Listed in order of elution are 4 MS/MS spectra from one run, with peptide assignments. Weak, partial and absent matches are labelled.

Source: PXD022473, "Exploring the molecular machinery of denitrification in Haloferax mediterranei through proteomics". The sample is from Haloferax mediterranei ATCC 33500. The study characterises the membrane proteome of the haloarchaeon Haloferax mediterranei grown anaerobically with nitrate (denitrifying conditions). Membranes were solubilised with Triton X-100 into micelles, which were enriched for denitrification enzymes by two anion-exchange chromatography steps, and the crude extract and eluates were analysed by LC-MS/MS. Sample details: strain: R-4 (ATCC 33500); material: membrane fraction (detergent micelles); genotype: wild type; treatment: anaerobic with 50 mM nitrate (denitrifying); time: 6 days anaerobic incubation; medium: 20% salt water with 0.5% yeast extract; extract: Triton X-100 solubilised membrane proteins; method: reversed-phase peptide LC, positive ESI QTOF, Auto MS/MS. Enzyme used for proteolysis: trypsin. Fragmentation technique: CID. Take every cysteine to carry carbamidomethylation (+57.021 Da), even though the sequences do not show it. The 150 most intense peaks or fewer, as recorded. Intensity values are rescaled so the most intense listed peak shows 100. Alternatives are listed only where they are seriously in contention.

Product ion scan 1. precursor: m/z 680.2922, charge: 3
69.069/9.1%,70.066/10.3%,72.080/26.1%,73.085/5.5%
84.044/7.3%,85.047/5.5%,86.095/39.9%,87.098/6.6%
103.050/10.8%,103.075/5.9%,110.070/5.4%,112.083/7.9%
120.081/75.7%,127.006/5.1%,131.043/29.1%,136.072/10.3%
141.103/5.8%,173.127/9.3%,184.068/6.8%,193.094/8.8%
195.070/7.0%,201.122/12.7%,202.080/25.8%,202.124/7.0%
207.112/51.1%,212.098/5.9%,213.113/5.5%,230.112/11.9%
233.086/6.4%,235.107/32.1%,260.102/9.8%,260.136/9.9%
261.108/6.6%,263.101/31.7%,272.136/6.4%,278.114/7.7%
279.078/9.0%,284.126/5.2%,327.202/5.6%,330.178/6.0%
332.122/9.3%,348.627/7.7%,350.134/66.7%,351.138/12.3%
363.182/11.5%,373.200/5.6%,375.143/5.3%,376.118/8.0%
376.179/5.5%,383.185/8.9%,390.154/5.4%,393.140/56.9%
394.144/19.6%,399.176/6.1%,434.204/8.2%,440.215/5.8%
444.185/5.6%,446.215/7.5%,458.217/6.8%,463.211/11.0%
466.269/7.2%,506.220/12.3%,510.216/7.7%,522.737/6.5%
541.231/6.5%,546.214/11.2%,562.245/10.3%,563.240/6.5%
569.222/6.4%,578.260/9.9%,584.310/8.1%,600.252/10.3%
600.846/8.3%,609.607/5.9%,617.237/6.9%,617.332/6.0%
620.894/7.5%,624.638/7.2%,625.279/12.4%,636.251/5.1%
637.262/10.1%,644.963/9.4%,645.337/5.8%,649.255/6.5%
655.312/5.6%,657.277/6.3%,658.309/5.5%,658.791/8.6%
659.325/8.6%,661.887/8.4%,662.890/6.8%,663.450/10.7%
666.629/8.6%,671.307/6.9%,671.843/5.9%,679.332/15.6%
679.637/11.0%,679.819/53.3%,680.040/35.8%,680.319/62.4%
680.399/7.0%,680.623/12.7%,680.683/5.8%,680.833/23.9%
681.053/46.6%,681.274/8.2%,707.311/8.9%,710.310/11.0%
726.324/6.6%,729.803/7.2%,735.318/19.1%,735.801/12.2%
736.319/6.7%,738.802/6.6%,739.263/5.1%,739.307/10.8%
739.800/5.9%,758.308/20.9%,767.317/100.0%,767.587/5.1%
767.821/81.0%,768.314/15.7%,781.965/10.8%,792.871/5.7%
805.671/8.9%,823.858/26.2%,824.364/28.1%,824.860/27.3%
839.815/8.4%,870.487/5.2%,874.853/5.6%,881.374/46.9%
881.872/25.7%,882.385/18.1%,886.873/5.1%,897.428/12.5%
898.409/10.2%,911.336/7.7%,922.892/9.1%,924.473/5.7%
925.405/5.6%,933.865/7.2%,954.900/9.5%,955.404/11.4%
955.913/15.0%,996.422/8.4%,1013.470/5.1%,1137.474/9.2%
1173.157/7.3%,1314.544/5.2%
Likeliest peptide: (+43.01)-SFDIGYDGEDHHIM(+15.99)SEK (0.85); else other (0.15)
Formula: C86H123N23O33S
From protein: Uncharacterized protein (HFX_5226, I3R9Z8)
Labelled peaks: 363.182 [y3] | 510.216 [y4] | 897.428 [y7] | 657.277 [y11(2+)] | 738.802 [y12(2+)] | 767.317 [y13(2+)] | 823.858 [y14(2+)] | 881.374 [y15(2+)] | 954.900 [y16(2+)] | 131.043 [b1] | 278.114 [b2] | 393.140 [b3] | 506.220 [b4] | 563.240 [b5] | 440.215 [y7-H2O(2+)] | 562.245 [y9-H2O(2+)] | 729.803 [y12-H2O(2+)] | 735.318 [y13-CH4SO(2+)] | 758.308 [y13-H2O(2+)] | 260.102 [b2-H2O] | 103.050 [a1] | 84.044 [immonium E-H2O] | 86.095 [immonium L/I] | 110.070 [immonium H] | 120.081 [immonium F] | 87.098 [immonium L/I M+1] | 394.144 [b3 M+1] | 739.307 [y12(2+) M+1] | 767.821 [y13(2+) M+1] | 824.364 [y14(2+) M+1] | 824.860 [y14(2+) M+2] | 881.872 [y15(2+) M+1] | 955.404 [y16(2+) M+1] | 955.913 [y16(2+) M+2]

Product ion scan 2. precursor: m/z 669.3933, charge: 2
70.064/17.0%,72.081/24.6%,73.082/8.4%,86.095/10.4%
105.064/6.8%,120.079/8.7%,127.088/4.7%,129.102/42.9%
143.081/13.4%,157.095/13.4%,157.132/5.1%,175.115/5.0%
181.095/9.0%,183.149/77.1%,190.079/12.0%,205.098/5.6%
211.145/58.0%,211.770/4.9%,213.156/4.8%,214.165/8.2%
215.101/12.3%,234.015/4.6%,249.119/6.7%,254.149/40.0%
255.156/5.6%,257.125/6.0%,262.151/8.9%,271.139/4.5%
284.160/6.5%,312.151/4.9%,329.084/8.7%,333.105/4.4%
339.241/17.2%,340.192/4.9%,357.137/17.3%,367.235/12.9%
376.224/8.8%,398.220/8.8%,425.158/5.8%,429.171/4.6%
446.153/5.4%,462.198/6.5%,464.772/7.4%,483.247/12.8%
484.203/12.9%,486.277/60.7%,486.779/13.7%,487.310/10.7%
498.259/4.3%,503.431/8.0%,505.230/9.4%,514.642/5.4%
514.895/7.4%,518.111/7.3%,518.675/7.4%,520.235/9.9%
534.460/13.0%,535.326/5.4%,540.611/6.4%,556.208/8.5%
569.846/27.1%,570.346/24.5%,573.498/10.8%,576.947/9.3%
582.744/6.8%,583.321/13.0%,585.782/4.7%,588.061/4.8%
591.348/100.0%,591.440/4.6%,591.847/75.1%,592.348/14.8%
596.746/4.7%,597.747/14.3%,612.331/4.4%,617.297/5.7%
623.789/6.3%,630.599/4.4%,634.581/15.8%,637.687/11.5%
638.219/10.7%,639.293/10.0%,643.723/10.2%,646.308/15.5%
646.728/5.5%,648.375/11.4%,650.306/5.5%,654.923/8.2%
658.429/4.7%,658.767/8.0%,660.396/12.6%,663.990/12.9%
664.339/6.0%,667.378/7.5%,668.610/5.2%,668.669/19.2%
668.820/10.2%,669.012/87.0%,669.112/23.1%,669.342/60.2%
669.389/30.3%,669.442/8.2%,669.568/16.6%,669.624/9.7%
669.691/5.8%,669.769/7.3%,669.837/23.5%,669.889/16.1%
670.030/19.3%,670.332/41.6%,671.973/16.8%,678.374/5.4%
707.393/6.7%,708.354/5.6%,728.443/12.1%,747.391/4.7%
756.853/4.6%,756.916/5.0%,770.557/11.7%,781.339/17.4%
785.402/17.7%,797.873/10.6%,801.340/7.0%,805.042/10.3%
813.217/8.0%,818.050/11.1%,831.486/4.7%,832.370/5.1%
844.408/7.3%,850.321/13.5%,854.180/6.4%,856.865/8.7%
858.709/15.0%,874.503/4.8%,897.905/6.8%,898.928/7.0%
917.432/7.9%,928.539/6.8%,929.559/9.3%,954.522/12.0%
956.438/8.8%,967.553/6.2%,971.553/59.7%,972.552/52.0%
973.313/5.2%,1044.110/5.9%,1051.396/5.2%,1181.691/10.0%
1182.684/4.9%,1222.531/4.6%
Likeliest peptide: GVPIPDVK(+43.01)LATGK (0.30); else other (0.70)
Labelled peaks: 376.224 [y4] | 660.396 [y6] | 874.503 [y8] | 971.553 [y9] | 486.277 [y9(2+)] | 1181.691 [y11] | 591.348 [y11(2+)] | 157.095 [b2] | 254.149 [b3] | 367.235 [b4] | 678.374 [b7] | 954.522 [y9-NH3] | 831.486 [b8-H2O] | 129.102 [a2] | 339.241 [a4] | 669.389 [p(2+)] | 667.378 [internal PDVK(+43.01)LA] | 70.064 [immonium P] | 72.081 [immonium V] | 86.095 [immonium L/I] | 486.779 [y9(2+) M+1] | 591.847 [y11(2+) M+1] | 592.348 [y11(2+) M+2] | 972.552 [y9 M+1]

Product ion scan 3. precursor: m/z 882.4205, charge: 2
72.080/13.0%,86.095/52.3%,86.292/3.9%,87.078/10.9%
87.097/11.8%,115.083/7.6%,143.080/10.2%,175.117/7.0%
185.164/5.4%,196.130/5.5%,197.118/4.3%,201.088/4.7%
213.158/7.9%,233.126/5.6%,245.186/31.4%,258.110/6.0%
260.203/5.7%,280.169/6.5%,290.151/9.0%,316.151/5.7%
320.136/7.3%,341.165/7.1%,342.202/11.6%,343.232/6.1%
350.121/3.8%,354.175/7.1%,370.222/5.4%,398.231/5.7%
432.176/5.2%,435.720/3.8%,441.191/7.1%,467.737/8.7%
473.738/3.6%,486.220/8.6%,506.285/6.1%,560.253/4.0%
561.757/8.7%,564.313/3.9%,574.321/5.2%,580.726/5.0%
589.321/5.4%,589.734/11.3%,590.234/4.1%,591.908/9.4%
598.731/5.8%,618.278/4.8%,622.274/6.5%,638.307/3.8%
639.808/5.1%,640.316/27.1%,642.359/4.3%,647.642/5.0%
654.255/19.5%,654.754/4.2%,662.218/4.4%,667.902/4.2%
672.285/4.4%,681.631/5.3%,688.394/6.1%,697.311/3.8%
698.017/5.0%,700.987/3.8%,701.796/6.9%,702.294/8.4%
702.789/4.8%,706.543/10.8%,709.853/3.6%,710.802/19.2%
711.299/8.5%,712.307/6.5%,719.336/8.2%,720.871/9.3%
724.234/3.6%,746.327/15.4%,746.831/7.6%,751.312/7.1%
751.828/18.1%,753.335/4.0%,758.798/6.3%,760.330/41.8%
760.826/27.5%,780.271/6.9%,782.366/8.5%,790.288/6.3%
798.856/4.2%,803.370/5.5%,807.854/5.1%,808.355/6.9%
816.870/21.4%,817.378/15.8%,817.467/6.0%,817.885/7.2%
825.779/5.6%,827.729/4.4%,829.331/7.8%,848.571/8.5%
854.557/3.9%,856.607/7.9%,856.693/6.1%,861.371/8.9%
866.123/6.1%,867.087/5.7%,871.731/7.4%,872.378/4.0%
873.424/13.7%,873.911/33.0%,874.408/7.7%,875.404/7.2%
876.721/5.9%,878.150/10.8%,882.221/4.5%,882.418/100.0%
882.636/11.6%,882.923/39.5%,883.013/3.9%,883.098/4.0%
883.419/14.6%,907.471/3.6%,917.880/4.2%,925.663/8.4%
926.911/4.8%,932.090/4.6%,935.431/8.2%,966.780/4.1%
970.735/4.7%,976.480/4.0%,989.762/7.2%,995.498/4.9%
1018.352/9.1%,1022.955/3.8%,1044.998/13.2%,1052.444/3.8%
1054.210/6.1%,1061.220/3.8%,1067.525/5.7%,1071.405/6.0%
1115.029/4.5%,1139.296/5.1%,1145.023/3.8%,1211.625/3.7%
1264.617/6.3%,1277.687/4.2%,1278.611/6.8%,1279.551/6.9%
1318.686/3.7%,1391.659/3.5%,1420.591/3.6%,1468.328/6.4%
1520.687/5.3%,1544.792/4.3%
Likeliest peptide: EAGLDPDAIEEELVIL + a calcium ion in place of two protons (+37.947 Da) (site open) (0.40); else other (0.60)
Labelled peaks: 245.186 [y2] | 995.498 [y8] | 1278.611 [y11] | 201.088 [b2] | 258.110 [b3] | 486.220 [b5] | 1420.591 [b13] | 873.911 [p-NH3(2+)] | 882.418 [p(2+)] | 342.202 [internal ELV] | 72.080 [immonium V] | 86.095 [immonium L/I] | 87.097 [immonium L/I M+1] | 874.408 [p-NH3(2+) M+1] | 882.923 [p(2+) M+1] | 883.419 [p(2+) M+2]

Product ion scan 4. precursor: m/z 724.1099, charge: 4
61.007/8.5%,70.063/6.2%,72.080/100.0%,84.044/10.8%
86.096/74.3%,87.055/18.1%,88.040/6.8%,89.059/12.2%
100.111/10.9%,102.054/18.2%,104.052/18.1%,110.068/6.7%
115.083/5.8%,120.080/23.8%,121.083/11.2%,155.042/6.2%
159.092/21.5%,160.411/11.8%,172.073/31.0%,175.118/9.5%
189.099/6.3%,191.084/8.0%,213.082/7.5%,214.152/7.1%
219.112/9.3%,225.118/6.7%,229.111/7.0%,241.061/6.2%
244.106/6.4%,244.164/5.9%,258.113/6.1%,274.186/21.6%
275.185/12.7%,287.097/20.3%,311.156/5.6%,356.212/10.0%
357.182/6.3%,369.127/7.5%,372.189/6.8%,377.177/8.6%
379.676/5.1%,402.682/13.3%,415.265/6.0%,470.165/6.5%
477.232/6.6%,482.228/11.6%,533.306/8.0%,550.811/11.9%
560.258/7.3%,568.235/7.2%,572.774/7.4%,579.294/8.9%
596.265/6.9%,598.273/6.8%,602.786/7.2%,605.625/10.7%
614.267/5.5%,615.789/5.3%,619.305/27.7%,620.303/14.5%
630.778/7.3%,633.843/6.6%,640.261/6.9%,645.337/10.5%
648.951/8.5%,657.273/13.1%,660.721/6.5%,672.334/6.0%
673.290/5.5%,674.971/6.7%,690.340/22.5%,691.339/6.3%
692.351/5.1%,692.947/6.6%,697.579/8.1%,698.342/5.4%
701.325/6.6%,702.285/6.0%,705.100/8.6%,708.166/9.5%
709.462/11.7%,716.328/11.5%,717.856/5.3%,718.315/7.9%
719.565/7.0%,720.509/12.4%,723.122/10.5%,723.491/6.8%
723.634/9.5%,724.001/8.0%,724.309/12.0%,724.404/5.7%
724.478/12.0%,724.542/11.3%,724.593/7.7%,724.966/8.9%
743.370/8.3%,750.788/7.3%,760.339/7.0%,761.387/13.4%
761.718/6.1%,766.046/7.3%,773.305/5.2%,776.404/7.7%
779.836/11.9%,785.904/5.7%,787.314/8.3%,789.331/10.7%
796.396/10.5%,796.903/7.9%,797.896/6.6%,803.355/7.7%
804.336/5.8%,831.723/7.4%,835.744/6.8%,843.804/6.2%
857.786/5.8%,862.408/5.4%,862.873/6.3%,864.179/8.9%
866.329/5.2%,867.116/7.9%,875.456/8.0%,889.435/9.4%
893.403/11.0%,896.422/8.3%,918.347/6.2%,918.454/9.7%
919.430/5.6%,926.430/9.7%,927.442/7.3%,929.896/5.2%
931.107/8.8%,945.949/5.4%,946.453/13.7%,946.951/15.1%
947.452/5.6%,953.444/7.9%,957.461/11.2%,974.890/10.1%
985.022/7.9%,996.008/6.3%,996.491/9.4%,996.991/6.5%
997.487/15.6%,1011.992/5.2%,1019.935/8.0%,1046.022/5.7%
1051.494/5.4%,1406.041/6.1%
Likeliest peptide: NGDIDAAFVVGGWPVGAIEELAATEDVR + a sodium ion in place of a proton (+21.982 Da) (site open) (0.40); else other (0.60)
Labelled peaks: 175.118 [y1] | 274.186 [y2] | 619.305 [y5] | 690.340 [y6] | 761.387 [y7] | 698.342 [y13(2+)] | 796.396 [y15(2+)] | 889.435 [y16(2+)] | 946.453 [y18(2+)] | 996.008 [y19(2+)] | 172.073 [b2] | 287.097 [b3] | 657.273 [b7] | 804.336 [b8] | 372.189 [y3-NH3] | 672.334 [y6-H2O] | 743.370 [y7-H2O] | 155.042 [b2-NH3] | 568.235 [b6-H2O] | 640.261 [b7-NH3] | 787.314 [b8-NH3] | 87.055 [a1] | 219.112 [internal AF] | 244.106 [internal GW] | 70.063 [immonium P] | 72.080 [immonium V] | 84.044 [immonium E-H2O] | 86.096 [immonium L/I] | 88.040 [immonium D] | 102.054 [immonium E] | 120.080 [immonium F] | 159.092 [immonium W] | 620.303 [y5 M+1] | 691.339 [y6 M+1] | 796.903 [y15(2+) M+1] | 946.951 [y18(2+) M+1] | 947.452 [y18(2+) M+2]